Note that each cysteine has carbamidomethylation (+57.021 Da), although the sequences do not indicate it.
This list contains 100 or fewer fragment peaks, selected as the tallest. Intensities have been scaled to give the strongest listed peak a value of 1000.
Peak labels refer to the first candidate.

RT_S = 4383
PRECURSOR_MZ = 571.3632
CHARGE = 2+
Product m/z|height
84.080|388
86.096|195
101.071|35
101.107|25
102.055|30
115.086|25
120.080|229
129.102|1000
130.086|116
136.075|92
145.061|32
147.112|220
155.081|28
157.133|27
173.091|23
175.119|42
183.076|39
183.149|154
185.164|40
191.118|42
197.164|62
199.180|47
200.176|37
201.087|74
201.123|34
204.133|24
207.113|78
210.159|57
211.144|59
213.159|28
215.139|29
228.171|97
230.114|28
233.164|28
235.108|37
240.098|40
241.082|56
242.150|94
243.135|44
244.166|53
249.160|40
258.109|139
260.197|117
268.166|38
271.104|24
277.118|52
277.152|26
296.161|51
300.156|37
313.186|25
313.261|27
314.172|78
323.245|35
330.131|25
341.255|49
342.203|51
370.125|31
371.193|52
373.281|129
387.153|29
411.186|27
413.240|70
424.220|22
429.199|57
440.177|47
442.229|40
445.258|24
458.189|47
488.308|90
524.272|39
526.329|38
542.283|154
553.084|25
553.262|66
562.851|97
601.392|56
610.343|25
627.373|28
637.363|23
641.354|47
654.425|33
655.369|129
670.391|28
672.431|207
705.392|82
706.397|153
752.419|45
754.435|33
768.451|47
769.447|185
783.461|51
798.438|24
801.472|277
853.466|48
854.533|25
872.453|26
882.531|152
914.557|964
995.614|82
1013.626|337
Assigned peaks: imm K-17 (84.080) | imm L/I (86.096) | a1 (101.107) | imm E (102.055) | y1-18 (129.102) | y1-17 (130.086) | y1 (147.112) | EA-28 internal (173.091) | EA-18 internal (183.076) | VL-28 internal (185.164) | a2 (200.176) | EA internal (201.087) | b2-18 (210.159) | b2-17 (211.144) | VL internal (213.159) | LE-28 internal (215.139) | b2 (228.171) | LE internal (243.135) | y2 (260.197) | LEA-18 internal (296.161) | ALD internal (300.156) | a3 (313.261) | LEA internal (314.172) | b3-18 (323.245) | b3 (341.255) | VLE internal (342.203) | y3 (373.281) | VLEA internal (413.240) | EALD internal (429.199) | y4 (488.308) | precursor-17^2 (562.851) | y5 (601.392) | b6 (654.425) | y6 (672.431) | b7-17 (752.419) | b7 (769.447) | y7-18 (783.461) | y7 (801.472) | a8 (854.533) | b8 (882.531) | y8 (914.557) | b9 (995.614) | y9 (1013.626)
Leading candidate: KVLEALDLLK - 0.99
Theoretical neutral mass: 1140.7118 Da; Explained intensity: 66%; Cleavages seen: 9 of 9; Protein: Small ribosomal subunit protein bS20c (KIW84_044232, A0A9D5AVR1); Residues: 98-107; Order not fixed by the main ion series: none

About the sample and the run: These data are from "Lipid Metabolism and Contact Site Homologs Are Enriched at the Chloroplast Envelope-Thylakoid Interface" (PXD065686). The origin of the sample is Lathyrus oleraceus. Sample details: material: chloroplast membrane fraction; extract: sucrose gradient membrane fraction, in-gel tryptic digest. Digestion was done with trypsin. Acquisition instrument: Orbitrap Eclipse.